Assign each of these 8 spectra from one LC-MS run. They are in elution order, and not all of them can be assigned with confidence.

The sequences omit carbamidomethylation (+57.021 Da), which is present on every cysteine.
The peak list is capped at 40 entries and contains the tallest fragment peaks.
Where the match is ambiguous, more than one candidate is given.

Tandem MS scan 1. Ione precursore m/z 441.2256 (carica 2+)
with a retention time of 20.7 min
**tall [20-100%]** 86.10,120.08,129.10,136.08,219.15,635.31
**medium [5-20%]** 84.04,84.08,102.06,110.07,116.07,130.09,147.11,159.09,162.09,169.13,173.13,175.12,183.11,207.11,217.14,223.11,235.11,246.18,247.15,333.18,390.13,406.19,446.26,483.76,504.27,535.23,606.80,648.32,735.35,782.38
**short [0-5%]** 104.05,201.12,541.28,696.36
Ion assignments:
y1+ +K 147.11
y2+ +V 246.18
y4+ +EE 504.27
y5+ +M 635.31
y6+ +F 782.38
b2+ +VF 247.15
b6+ 735.35
y1-H2O+ 129.10
y1-NH3+ 130.09
a2+ 219.15
internal-MEE 390.13
immonium E-H2O 84.04
immonium K-NH3 84.08
immonium E 102.06
immonium M 104.05
immonium F 120.08
Assignment: VFMEEVK
Est. probability: 0.85
Backbone bonds with an ion: 5 of 6; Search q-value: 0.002; Residues the ladder does not order: none

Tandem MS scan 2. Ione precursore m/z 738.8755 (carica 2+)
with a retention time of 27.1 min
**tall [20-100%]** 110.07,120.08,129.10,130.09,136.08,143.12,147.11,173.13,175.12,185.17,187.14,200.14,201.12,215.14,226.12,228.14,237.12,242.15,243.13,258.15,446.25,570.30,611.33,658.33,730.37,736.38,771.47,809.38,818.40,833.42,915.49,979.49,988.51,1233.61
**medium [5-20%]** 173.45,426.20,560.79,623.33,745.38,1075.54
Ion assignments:
y1+ +R 175.12
y3+ +RD 446.25
y5+ +PD 658.33
y9++ 560.79
b2+ +NI 228.14
b4-H2O+ 426.20
a2+ 200.14
precursor-NH3++ 730.37
immonium Y 136.08
Assignment: NIESVYIPDRDR
Est. probability: 0.75

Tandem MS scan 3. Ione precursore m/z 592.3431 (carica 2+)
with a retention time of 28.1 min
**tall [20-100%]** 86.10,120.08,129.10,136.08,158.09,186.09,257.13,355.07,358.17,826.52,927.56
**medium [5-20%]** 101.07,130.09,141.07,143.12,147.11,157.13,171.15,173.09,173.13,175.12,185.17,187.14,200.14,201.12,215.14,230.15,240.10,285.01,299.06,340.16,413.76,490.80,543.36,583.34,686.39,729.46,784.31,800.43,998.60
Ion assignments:
y1+ +R 175.12
y8+ 927.56
y9+ +A 998.60
b2+ +AN 186.09
b3+ +A 257.13
y9-H2O++ 490.80
b3-NH3+ 240.10
a2+ 158.09
precursor-H2O++ 583.34
immonium L/I 86.10
immonium Q 101.07
Assignment: ANAVQIADILR
Est. probability: 0.40

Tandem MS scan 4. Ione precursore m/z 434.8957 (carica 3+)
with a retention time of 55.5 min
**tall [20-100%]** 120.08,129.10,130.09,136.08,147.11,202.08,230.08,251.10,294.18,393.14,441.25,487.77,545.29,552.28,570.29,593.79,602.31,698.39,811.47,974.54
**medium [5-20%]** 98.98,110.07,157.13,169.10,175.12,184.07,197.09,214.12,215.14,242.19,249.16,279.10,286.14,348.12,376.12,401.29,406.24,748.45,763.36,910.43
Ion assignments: -
Assignment: not identified

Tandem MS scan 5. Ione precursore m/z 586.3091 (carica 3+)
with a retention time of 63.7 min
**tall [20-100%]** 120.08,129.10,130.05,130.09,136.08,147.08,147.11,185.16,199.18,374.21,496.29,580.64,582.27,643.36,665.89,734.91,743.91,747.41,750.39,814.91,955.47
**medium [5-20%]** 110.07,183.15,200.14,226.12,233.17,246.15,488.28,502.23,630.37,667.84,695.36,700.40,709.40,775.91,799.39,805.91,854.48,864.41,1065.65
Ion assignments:
y1+ +K 147.11
y12++ 750.39
y13++ +E 814.91
b11++ 667.84
b13++ +YI 805.91
y1-H2O+ 129.10
y1-NH3+ 130.09
precursor-NH3+++ 580.64
immonium Y 136.08
Assignment: KEETAYDIIRDYIK
Est. probability: 0.85
Backbone bonds with an ion: 4 of 13; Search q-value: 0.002; Residues the ladder does not order: E3-D11, Y12-I13

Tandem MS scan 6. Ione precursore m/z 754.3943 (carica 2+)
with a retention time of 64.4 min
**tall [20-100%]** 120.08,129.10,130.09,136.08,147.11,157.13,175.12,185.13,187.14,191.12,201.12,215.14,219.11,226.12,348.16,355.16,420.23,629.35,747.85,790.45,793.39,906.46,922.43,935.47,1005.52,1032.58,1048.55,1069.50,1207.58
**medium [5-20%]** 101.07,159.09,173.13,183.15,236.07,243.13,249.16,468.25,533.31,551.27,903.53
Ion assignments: -
Assignment: no confident match

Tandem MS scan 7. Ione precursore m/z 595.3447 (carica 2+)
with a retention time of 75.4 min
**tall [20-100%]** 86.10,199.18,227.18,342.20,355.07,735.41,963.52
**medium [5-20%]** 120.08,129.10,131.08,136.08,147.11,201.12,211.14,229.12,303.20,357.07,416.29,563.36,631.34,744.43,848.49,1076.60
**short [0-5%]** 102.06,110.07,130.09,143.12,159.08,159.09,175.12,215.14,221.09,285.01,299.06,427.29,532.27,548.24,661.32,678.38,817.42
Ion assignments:
y1+ +K 147.11
y3+ +GV 303.20
y4+ +I 416.29
y5+ +F 563.36
y6+ +D 678.38
y7+ +G 735.41
y8+ +I 848.49
y9+ +D 963.52
y10+ +L 1076.60
b2+ +LL 227.18
b3+ +D 342.20
y1-H2O+ 129.10
y1-NH3+ 130.09
a2+ 199.18
internal-LD-CO 201.12
internal-LD 229.12
immonium L/I 86.10
immonium F 120.08
Assignment: LLDIGDFIGVK
Est. probability: 0.99
Backbone bonds with an ion: 9 of 10; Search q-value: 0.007; Residues the ladder does not order: G9-V10

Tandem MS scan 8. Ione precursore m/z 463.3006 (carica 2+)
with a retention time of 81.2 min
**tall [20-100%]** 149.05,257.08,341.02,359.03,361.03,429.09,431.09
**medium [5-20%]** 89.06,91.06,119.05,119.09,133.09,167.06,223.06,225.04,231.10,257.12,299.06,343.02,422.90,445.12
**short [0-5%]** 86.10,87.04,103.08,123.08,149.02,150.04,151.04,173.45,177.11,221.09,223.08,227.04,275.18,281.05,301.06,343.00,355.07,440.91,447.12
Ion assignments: -
Assignment: not identified

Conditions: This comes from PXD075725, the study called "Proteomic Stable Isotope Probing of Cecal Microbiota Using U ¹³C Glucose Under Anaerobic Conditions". Proteomic stable isotope probing was used to identify active members of mouse cecal microbiota that assimilate carbon from glucose. Cecal microbiota were incubated anaerobically in deoxygenated M9 medium with 100% U-13C glucose, and proteins were analysed by metaproteomics to measure 13C incorporation. Recorded for this sample: organism: mouse cecal microbiota; treatment: 100% U-13C glucose labelling; medium: deoxygenated M9 medium with 0.3 g/L sodium thioglycolate; setting: anaerobic incubation. Enzyme used for proteolysis: trypsin. Mass spectrometer Orbitrap Fusion Lumos, fragmentation HCD.